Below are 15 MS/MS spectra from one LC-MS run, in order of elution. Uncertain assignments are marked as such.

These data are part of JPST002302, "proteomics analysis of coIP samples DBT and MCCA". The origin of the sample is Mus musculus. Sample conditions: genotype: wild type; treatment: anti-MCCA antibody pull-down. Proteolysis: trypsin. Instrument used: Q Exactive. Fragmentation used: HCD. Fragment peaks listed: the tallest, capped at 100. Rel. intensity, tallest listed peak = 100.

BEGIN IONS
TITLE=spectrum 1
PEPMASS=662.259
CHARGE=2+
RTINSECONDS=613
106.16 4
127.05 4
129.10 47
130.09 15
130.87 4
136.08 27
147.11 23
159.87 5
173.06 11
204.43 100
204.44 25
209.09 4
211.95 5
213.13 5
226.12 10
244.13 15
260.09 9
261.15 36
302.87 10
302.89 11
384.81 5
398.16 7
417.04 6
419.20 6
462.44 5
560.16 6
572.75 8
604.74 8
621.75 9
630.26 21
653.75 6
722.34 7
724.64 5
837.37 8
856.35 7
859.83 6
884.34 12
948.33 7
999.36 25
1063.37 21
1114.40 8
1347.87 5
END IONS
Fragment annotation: 147.11 y1 +K, 261.15 y2 +N, 604.74 y10++, 173.06 b2 +DG, 260.09 b3 +S, 560.16 b5 +YD[Cation:Na], 948.33 b8 +M[Oxidation]QI, 1063.37 b9 +D, 129.10 y1-H2O, 130.09 y1-NH3, 244.13 y2-NH3, 837.37 y7-CH4SO, 884.34 y7-NH3, 572.75 y10-CH4SO++, 999.36 b9-CH4SO, 630.26 precursor-CH4SO++, 653.75 precursor-NH3++, 136.08 immonium Y
Leading candidate: DGSYDM[Oxidation]QIDNK plus a sodium ion in place of a proton (+21.982 Da), site not determined (90%)
Species: Mus musculus; Observed mass: 1322.503 Da

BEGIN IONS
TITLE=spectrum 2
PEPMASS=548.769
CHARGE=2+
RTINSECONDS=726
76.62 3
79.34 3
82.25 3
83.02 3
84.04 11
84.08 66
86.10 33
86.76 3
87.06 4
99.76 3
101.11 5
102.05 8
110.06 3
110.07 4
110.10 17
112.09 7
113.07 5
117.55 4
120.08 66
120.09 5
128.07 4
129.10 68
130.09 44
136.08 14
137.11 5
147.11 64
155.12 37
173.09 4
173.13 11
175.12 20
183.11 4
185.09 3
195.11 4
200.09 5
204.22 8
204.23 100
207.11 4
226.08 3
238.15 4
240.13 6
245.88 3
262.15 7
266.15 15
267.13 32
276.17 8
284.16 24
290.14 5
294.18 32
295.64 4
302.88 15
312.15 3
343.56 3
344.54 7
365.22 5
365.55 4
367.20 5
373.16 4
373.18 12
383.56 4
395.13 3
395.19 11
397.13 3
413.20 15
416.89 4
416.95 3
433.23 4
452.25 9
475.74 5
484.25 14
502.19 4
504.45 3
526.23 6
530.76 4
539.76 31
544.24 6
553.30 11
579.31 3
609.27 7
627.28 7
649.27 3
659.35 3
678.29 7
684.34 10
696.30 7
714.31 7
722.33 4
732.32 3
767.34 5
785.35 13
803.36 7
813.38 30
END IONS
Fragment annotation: 147.11 y1 +K, 294.18 y2 +F, 365.22 y3 +A, 452.25 y4 +S, 553.30 y5 +T, 684.34 y6 +M, 813.38 y7 +E, 284.16 b2 +[Delta:H(2)C(2)]-EK, 413.20 b3 +E, 544.24 b4 +M, 732.32 b6 +TS, 803.36 b7 +A, 129.10 y1-H2O, 130.09 y1-NH3, 276.17 y2-H2O, 266.15 b2-H2O, 267.13 b2-NH3, 395.19 b3-H2O, 526.23 b4-H2O, 627.28 b5-H2O, 714.31 b6-H2O, 785.35 b7-H2O, 128.07 a1, 539.76 precursor-H2O++, 84.04 immonium E-H2O, 84.08 immonium K-NH3, 101.11 immonium K, 102.05 immonium E, 120.08 immonium F
Leading candidate: [Delta:H(2)C(2)]-EKEMTSAFK (85%)
Modifications: an acetaldehyde adduct on the N-terminus; Cleavages seen: 7 of 8; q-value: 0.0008; Species: Mus musculus; Observed mass: 1095.523 Da

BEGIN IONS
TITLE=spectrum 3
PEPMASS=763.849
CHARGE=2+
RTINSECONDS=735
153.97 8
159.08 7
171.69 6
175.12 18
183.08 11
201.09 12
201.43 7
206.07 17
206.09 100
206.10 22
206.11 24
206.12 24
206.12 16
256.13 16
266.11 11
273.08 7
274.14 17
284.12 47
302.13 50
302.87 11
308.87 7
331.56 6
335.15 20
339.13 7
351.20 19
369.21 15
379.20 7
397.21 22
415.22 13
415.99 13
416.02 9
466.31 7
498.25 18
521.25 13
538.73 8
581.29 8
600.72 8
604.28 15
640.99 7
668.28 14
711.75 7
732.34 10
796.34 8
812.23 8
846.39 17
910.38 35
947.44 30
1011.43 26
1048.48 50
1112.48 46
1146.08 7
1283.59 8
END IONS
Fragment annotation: 175.12 y1 +R, 335.15 y2 +C[Carbamidomethyl], 521.25 y4 +SV, 668.28 y5 +M[Oxidation], 796.34 y6 +Q, 910.38 y7 +N, 1011.43 y8 +T, 1112.48 y9 +T, 201.09 b2 +[Acetyl]-TG, 302.13 b3 +T, 415.22 b4 +L, 732.34 y6-CH4SO, 846.39 y7-CH4SO, 947.44 y8-CH4SO, 1048.48 y9-CH4SO, 604.28 y10-H2O++, 183.08 b2-H2O, 284.12 b3-H2O, 397.21 b4-H2O, 498.25 b5-H2O, 274.14 a3, 159.08 internal-GT
Leading candidate: [Acetyl]-TGTLTTNQM[Oxidation]SVC[Carbamidomethyl]R (90%)
Modifications: acetylation on the N-terminus, oxidation on M9 and carbamidomethylation on C12; Cleavages seen: 10 of 12; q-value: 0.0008; Observed mass: 1525.683 Da

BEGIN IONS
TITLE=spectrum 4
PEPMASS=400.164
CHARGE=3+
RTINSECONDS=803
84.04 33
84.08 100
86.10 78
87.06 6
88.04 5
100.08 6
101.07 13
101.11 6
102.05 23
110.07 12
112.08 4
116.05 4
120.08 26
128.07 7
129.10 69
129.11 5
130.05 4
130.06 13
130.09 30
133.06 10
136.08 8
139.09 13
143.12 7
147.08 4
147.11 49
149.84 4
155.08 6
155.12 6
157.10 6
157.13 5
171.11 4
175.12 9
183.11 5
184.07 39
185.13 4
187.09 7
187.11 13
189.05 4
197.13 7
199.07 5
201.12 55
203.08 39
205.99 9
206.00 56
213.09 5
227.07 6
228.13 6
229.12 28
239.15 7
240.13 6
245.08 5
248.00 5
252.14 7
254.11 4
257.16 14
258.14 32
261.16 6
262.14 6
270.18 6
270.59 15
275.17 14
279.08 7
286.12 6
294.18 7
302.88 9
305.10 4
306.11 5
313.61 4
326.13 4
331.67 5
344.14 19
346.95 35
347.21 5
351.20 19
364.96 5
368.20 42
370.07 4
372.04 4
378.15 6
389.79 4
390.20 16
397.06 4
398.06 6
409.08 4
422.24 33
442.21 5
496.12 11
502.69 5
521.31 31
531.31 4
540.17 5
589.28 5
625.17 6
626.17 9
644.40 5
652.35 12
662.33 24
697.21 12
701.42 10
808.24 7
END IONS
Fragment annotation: 147.11 y1 +K, 275.17 y2 +Q, 390.20 y3 +D, 252.14 y4++ +L, 229.12 b2 +VE, 397.06 b3 +D[Cation:Fe], 496.12 b4 +V, 625.17 b5 +E, 129.10 y1-H2O, 130.09 y1-NH3, 257.16 y2-H2O, 258.14 y2-NH3, 187.09 y3-NH3++, 201.12 a2, 84.04 immonium E-H2O, 84.08 immonium K-NH3, 86.10 immonium L/I, 88.04 immonium D, 101.07 immonium Q, 101.11 immonium K, 102.05 immonium E
Leading candidate: VEDVEALDQK + an iron(III) ion in place of three protons (+52.911 Da) (site open) (90%)
Species: Mus musculus; Observed mass: 1197.470 Da

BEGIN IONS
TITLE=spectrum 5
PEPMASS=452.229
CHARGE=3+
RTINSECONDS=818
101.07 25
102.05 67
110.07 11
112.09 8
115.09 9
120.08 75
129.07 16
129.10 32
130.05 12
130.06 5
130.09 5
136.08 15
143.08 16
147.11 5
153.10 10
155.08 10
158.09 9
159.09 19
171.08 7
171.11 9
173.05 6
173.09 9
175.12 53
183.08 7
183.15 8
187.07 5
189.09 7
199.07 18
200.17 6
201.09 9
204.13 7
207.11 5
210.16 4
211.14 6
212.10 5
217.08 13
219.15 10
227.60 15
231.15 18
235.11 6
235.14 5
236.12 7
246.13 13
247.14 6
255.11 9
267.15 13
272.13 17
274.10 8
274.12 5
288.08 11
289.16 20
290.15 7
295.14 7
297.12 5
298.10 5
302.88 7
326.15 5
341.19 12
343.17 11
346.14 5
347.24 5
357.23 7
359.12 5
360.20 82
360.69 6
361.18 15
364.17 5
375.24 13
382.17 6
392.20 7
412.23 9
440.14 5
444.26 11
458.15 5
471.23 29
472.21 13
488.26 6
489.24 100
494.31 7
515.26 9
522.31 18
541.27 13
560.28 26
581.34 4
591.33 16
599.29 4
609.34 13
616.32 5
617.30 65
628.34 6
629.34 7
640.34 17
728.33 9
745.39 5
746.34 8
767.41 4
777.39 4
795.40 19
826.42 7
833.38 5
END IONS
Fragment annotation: 175.12 y1 +R, 289.16 y2 +N, 360.20 y3 +A, 489.24 y4 +Q[Deamidated], 560.28 y5 +A, 617.30 y6 +G, 746.34 y7 +E, 833.38 y8 +S, 375.24 b3 +KVF, 522.31 b4 +F, 609.34 b5 +S, 795.40 b7 +EG, 158.09 y1-NH3, 272.13 y2-NH3, 343.17 y3-NH3, 471.23 y4-H2O, 472.21 y4-NH3, 728.33 y7-H2O, 210.16 b2-H2O, 211.14 b2-NH3, 357.23 b3-H2O, 591.33 b5-H2O, 360.69 b6-H2O++, 361.18 b6-NH3++, 777.39 b7-H2O, 200.17 a2, 347.24 a3, 494.31 a4, 581.34 a5, 767.41 a7, 101.07 internal-GA-CO, 129.07 internal-GA, 173.09 internal-AQ[Deamidated]-CO, 187.07 internal-EG, 189.09 internal-SE-CO, 199.07 internal-SE-H2O, 201.09 internal-AQ[Deamidated], 207.11 internal-FS-CO, 217.08 internal-SE, 219.15 internal-VF-CO, 235.11 internal-FS, 247.14 internal-VF, 267.15 internal-FF-CO, 274.10 internal-SEG, 295.14 internal-FF, 382.17 internal-FFS, 102.05 immonium E, 112.09 immonium R-NH3, 120.08 immonium F
Leading candidate: KVFFSEGAQ[Deamidated]ANR (95%)
Modifications: deamidation on Q9; Cleavages seen: 9 of 11; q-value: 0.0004; Species: Mus musculus; Observed mass: 1353.665 Da

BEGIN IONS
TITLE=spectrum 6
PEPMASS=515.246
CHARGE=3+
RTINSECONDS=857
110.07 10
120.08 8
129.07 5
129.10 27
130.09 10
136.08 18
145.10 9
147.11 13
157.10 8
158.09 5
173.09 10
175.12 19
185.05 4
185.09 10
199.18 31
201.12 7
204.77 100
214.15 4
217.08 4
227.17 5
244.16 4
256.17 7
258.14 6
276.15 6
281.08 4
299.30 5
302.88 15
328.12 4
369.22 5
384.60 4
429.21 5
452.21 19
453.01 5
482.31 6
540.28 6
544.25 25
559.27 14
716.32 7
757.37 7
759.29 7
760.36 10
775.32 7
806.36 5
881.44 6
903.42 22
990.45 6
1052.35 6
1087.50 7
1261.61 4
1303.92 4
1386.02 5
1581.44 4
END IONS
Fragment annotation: 147.11 y1 +K, 276.15 y2 +E, 806.36 y7, 903.42 y8 +P, 452.21 y8++, 990.45 y9 +S, 1087.50 y10 +P, 544.25 y10++, 227.17 b2 +IL, 129.10 y1-H2O, 130.09 y1-NH3, 258.14 y2-H2O, 199.18 a2, 328.12 internal-DDP
Leading candidate: ILDDPSPPQPGEEK plus a sodium ion in place of a proton (+21.982 Da), site not determined (90%)
Species: Mus musculus; Observed mass: 1542.716 Da

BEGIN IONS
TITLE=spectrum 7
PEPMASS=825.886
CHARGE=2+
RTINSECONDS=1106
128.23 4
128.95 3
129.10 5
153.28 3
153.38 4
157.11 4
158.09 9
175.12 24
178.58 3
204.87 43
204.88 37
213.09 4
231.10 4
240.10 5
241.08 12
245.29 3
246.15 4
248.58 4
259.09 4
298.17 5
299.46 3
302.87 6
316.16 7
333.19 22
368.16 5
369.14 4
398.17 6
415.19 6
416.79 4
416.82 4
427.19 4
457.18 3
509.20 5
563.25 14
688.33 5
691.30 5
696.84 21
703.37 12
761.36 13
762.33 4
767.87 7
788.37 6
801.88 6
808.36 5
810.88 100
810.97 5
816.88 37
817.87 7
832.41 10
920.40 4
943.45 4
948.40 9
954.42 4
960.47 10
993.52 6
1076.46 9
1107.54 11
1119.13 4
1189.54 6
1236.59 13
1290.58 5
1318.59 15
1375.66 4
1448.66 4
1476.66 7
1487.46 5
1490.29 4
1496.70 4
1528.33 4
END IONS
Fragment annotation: 175.12 y1 +R, 246.15 y2 +A, 333.19 y3 +S, 703.37 y6 +QLE, 832.41 y7 +E, 960.47 y8 +Q, 1107.54 y9 +F, 1236.59 y10 +E, 696.84 y11++ +R, 761.36 y12++ +E, 259.09 b2 +[Acetyl]-SE, 415.19 b3 +R, 691.30 b5 +EF, 948.40 b7 +QE, 1076.46 b8 +Q, 1189.54 b9 +L, 1318.59 b10 +E, 1476.66 b12 +SA, 157.11 y1-H2O, 158.09 y1-NH3, 316.16 y3-NH3, 943.45 y8-NH3, 1375.66 y11-NH3, 688.33 y11-NH3++, 241.08 b2-H2O, 398.17 b3-NH3, 231.10 a2, 920.40 a7, 1448.66 a12, 816.88 precursor-H2O++
Leading candidate: [Acetyl]-SEREFQEQLESAR (85%)
Modifications: acetylation on the N-terminus; Cleavages seen: 12 of 12; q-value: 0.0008; Species: Mus musculus; Observed mass: 1649.757 Da

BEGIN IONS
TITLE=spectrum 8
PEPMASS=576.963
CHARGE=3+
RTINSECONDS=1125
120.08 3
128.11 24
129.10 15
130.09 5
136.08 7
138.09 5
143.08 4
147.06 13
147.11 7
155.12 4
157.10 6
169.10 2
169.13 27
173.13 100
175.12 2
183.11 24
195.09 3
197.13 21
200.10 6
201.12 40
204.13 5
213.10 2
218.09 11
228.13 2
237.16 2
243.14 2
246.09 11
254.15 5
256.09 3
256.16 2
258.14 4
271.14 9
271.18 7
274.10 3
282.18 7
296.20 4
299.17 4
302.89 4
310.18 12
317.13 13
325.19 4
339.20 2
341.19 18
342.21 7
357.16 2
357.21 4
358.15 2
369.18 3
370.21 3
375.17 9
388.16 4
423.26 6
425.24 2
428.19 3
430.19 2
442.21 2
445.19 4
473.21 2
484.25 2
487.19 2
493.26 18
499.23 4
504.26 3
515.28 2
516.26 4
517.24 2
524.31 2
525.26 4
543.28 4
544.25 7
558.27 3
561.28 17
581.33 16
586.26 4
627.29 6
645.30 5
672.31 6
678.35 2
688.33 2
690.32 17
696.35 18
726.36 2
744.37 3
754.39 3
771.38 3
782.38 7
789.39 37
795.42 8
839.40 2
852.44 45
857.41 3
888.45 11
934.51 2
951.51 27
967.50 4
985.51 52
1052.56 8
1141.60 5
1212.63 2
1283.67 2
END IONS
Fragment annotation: none made
Leading candidate: no confident match
Observed mass: 1727.867 Da

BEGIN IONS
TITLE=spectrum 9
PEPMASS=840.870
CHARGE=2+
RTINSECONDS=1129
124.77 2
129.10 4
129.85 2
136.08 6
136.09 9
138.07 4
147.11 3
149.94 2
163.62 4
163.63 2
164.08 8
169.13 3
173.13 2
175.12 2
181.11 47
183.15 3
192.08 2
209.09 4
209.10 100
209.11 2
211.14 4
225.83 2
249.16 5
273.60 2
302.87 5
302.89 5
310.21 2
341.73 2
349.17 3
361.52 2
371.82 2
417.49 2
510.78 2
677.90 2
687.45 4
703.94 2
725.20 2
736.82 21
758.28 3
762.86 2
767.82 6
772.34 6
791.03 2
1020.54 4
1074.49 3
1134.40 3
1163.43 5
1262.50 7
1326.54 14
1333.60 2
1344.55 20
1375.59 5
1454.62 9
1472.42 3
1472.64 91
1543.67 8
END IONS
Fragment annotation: 147.11 y1 +K, 349.17 y3 +SD, 758.28 y6 +E[Cation:Na]EE, 1163.43 y9 +EFE, 1262.50 y10 +V, 1375.59 y11 +L, 1472.64 y12 +P, 736.82 y12++, 1543.67 y13 +A, 772.34 y13++, 209.10 b2 +HA, 1074.49 b9, 767.82 b13++, 129.10 y1-H2O, 1454.62 y12-H2O, 181.11 a2, 183.15 internal-PL-CO, 211.14 internal-PL, 310.21 internal-PLV
Leading candidate: HAPLVEFEEEESDK with a sodium ion in place of a proton (+21.982 Da) (unlocalised) (90%)
Species: Mus musculus; Observed mass: 1679.725 Da

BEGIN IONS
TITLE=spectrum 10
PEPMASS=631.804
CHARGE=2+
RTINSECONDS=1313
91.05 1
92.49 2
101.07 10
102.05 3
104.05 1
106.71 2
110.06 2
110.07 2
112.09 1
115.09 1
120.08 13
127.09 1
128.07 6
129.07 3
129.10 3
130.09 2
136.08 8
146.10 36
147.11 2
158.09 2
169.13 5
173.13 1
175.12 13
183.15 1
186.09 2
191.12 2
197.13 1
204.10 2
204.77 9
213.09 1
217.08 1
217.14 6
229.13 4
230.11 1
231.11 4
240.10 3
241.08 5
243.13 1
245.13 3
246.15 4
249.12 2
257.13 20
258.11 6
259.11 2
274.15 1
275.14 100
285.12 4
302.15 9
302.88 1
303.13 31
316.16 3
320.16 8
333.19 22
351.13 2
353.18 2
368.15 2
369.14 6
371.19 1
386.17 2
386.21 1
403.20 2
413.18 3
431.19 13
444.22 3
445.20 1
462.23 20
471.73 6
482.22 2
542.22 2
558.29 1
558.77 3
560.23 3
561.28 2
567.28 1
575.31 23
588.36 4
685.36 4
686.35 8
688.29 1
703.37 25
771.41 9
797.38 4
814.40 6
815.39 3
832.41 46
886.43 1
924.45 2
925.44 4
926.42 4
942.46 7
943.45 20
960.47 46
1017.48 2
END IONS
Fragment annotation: 175.12 y1 +R, 246.15 y2 +A, 333.19 y3 +S, 462.23 y4 +E, 575.31 y5 +L, 703.37 y6 +Q, 832.41 y7 +E, 960.47 y8 +Q, 303.13 b2 +[Delta:H(2)C(2)]-EF, 431.19 b3 +Q, 560.23 b4 +E, 688.29 b5 +Q, 158.09 y1-NH3, 316.16 y3-NH3, 444.22 y4-H2O, 445.20 y4-NH3, 558.29 y5-NH3, 685.36 y6-H2O, 686.35 y6-NH3, 814.40 y7-H2O, 815.39 y7-NH3, 942.46 y8-H2O, 943.45 y8-NH3, 471.73 y8-H2O++, 285.12 b2-H2O, 413.18 b3-H2O, 542.22 b4-H2O, 128.07 a1, 275.14 a2, 403.20 a3, 217.08 internal-ES, 230.11 internal-QE-CO, 240.10 internal-QE-H2O, 243.13 internal-LE, 258.11 internal-QE, 353.18 internal-EQL-H2O, 368.15 internal-QEQ-H2O, 371.19 internal-EQL, 386.17 internal-QEQ, 101.07 immonium Q, 102.05 immonium E, 112.09 immonium R-NH3, 120.08 immonium F
Leading candidate: [Delta:H(2)C(2)]-EFQEQLESAR (85%)
Modifications: an acetaldehyde adduct on the N-terminus; Cleavages seen: 8 of 9; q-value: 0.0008; Species: Mus musculus; Observed mass: 1261.593 Da

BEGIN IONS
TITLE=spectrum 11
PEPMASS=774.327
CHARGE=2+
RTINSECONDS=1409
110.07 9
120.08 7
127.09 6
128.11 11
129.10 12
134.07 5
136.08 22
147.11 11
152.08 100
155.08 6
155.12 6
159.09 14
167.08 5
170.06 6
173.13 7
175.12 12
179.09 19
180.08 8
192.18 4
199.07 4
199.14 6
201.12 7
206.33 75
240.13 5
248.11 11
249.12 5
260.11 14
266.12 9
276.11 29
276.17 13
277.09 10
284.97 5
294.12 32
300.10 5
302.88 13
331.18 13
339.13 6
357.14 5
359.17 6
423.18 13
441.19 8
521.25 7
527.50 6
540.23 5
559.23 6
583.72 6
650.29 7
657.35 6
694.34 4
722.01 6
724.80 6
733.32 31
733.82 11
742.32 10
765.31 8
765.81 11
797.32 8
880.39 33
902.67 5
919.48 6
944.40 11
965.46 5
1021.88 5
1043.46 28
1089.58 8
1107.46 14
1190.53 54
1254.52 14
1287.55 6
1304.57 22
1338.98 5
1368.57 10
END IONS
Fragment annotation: 175.12 y1 +R, 276.17 y2 +T, 521.25 y4 +MN, 650.29 y5 +E, 797.32 y6 +M[Oxidation], 944.40 y7 +F, 1107.46 y8 +Y, 1254.52 y9 +F, 1368.57 y10 +N, 180.08 b1 +[Acetyl]-H, 294.12 b2 +N, 441.19 b3 +F, 733.32 y6-CH4SO, 880.39 y7-CH4SO, 1043.46 y8-CH4SO, 1190.53 y9-CH4SO, 1304.57 y10-CH4SO, 276.11 b2-H2O, 277.09 b2-NH3, 423.18 b3-H2O, 152.08 a1, 266.12 a2, 742.32 precursor-CH4SO++, 765.31 precursor-H2O++, 765.81 precursor-NH3++, 110.07 immonium H, 120.08 immonium F, 136.08 immonium Y
Leading candidate: [Acetyl]-HNFYFM[Oxidation]EMNTR (85%)
Modifications: acetylation on the N-terminus and oxidation on M6; Cleavages seen: 9 of 10; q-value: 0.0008; Species: Mus musculus; Observed mass: 1546.639 Da

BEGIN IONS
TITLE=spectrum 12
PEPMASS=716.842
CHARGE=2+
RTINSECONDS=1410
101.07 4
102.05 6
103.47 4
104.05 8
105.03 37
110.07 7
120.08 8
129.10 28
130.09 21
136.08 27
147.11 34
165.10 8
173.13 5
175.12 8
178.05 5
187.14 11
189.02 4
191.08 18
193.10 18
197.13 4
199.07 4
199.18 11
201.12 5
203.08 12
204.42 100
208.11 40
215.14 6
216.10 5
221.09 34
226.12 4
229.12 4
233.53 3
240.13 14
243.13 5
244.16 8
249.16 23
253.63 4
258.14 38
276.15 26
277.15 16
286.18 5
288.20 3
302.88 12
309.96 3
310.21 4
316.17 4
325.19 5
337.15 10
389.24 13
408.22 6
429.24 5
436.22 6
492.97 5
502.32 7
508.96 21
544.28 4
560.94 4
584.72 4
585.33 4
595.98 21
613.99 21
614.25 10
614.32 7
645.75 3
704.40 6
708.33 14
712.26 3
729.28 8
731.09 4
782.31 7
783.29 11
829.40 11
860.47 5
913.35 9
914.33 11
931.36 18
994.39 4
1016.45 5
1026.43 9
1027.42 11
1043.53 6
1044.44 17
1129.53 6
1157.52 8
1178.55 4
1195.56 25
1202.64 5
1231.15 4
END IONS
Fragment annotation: 147.11 y1 +K, 276.15 y2 +E, 389.24 y3 +I, 502.32 y4 +L, 704.40 y6 +AM, 614.25 b5, 729.28 b6 +D, 931.36 b8 +AM, 1044.44 b9 +L, 1157.52 b10 +I, 129.10 y1-H2O, 130.09 y1-NH3, 258.14 y2-H2O, 712.26 b6-NH3, 782.31 b7-H2O, 783.29 b7-NH3, 913.35 b8-H2O, 914.33 b8-NH3, 1026.43 b9-H2O, 1016.45 a9, 1129.53 a10, 708.33 precursor-NH3++, 316.17 internal-AML, 102.05 immonium E, 104.05 immonium M, 120.08 immonium F
Leading candidate: KSFNDDAMLIEK, carrying a sodium ion in place of a proton (+21.982 Da) at an undetermined site (90%)
Species: Mus musculus; Observed mass: 1431.669 Da

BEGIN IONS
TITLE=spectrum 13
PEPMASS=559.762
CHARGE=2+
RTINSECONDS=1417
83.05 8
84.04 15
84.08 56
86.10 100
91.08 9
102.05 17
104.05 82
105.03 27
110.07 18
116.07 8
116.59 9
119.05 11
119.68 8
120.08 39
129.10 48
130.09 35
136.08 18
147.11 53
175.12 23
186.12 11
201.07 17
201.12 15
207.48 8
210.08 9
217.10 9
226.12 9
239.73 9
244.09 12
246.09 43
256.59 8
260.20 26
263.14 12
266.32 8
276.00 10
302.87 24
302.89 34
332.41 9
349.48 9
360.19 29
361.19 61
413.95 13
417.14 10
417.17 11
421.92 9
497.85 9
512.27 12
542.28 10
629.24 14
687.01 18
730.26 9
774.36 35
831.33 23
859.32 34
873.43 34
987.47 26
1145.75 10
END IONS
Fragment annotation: 147.11 y1 +K, 260.20 y2 +L, 512.27 y4 +TE[Cation:Na], 774.36 y6 +FD, 873.43 y7 +V, 987.47 y8 +N, 246.09 b2 +MN, 859.32 b7, 129.10 y1-H2O, 130.09 y1-NH3, 831.33 a7, 84.08 immonium K-NH3, 86.10 immonium L/I, 104.05 immonium M, 120.08 immonium F
Leading candidate: MNVFDTELK with a sodium ion in place of a proton (+21.982 Da); the site is not settled (90%)
Species: Mus musculus; Observed mass: 1117.509 Da

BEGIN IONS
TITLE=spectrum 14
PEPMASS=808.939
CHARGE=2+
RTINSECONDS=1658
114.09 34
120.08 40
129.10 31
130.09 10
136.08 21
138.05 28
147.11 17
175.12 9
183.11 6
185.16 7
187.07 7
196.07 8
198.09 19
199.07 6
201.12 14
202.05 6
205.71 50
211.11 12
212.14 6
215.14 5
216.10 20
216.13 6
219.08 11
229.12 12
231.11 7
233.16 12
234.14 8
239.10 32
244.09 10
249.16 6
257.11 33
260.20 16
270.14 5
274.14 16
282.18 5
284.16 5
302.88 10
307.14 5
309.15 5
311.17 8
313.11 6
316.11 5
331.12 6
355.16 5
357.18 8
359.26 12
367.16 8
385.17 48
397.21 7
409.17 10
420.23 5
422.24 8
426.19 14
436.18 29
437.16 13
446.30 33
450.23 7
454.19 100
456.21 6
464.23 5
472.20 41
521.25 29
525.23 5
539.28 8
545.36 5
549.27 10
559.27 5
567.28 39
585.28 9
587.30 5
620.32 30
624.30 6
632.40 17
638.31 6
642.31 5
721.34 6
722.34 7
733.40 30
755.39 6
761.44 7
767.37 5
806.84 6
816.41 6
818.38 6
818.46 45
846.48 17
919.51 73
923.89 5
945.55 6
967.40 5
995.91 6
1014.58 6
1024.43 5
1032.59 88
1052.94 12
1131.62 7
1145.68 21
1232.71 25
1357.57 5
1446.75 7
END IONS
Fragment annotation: 147.11 y1 +K, 260.20 y2 +I, 359.26 y3 +V, 446.30 y4 +S, 545.36 y5 +V, 632.40 y6 +S, 761.44 y7 +E, 818.46 y8 +G, 919.51 y9 +T, 1032.59 y10 +L, 1145.68 y11 +I, 1232.71 y12 +S, 257.11 b2 +[Acetyl]-VD, 385.17 b3 +Q, 472.20 b4 +S, 585.28 b5 +I, 129.10 y1-H2O, 130.09 y1-NH3, 1014.58 y10-H2O, 239.10 b2-H2O, 367.16 b3-H2O, 454.19 b4-H2O, 567.28 b5-H2O, 114.09 a1, 229.12 a2, 357.18 a3, 183.11 internal-SI-H2O, 187.07 internal-GE, 198.09 internal-QS-H2O, 201.12 internal-SI, 215.14 internal-LT, 216.10 internal-QS, 244.09 internal-DQ, 274.14 internal-SVS, 313.11 internal-DQS-H2O, 331.12 internal-DQS
Leading candidate: [Acetyl]-VDQSILTGESVSVIK (90%)
Modifications: acetylation on the N-terminus; Cleavages seen: 13 of 14; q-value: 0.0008; Observed mass: 1615.863 Da

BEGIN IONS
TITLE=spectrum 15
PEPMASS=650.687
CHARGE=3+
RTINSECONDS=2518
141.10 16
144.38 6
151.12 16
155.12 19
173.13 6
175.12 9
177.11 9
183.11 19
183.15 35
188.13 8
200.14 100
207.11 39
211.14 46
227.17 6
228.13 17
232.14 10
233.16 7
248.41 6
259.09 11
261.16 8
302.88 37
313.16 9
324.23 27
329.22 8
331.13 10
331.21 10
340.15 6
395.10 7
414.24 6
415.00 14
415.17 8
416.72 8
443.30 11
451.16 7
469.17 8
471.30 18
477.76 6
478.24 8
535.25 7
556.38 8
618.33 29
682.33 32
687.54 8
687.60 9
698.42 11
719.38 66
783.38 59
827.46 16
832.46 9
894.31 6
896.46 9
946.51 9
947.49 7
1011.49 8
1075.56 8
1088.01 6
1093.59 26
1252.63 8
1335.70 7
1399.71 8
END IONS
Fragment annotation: 175.12 y1 +R, 232.14 y2 +G, 331.21 y3 +V, 478.24 y4 +M[Oxidation], 313.16 y5++ +F, 682.33 y6 +G, 783.38 y7 +T, 896.46 y8 +I, 1011.49 y9 +N[Deamidated], 1252.63 y11 +LQ, 1399.71 y12 +F, 228.13 b2 +NI, 698.42 b6, 414.24 y4-CH4SO, 618.33 y6-CH4SO, 719.38 y7-CH4SO, 832.46 y8-CH4SO, 947.49 y9-CH4SO, 1075.56 y10-CH4SO, 1335.70 y12-CH4SO, 200.14 a2, 324.23 internal-IPL, 471.30 internal-PLLF
Leading candidate: NIPLLFLQN[Deamidated]ITGFM[Oxidation]VGR (85%); or NIPLLFLQ[Deamidated]NITGFM[Oxidation]VGR (10%)
Modifications: deamidation on N9 and oxidation on M14; Cleavages seen: 12 of 16; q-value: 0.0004; Species: Mus musculus; Observed mass: 1949.039 Da